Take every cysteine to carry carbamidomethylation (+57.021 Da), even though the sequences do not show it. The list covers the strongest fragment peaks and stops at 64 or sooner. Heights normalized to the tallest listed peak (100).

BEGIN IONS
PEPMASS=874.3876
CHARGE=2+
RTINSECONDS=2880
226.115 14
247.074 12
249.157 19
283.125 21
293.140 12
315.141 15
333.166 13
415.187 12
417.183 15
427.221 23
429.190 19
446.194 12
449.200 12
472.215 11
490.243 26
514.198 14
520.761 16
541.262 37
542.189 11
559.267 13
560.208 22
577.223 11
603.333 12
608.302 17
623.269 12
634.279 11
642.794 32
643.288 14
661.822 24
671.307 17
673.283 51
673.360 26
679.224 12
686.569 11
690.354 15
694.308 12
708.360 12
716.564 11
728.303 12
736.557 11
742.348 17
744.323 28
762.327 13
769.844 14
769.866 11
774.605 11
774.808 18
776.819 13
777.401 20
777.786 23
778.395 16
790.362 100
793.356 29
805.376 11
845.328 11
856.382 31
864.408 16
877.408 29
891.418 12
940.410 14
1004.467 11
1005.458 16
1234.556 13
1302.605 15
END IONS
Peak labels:
ion	m/z
y2 +TY	283.125
y3 +Y	446.194
y7	790.362
y9 +DV	1004.467
b2 +MD	247.074
b5 +PTD	560.208
b6 +I	673.283
b7 +A	744.323
b13	1302.605
y6-H2O	671.307
b5-H2O	542.189
b9-H2O	940.410
internal PTDI	427.221
ID: MDPTDIADVTGSVYTY
Est. probability: 90%
Other contenders: none
PTMs: none
Monoisotopic mass: 1746.7658 Da
Mass error: -3.0 ppm
Bond coverage: 7 of 15
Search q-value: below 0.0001
Observed mass: 1746.761 Da
Order not shown by the fragments: M1-D2, P3-D5, D8-V9, T10-V13, T15-Y16

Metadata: The sample was prepared from Caulobacter vibrioides NA1000. Protease for the digest: trypsin. MS instrument: timsTOF Pro.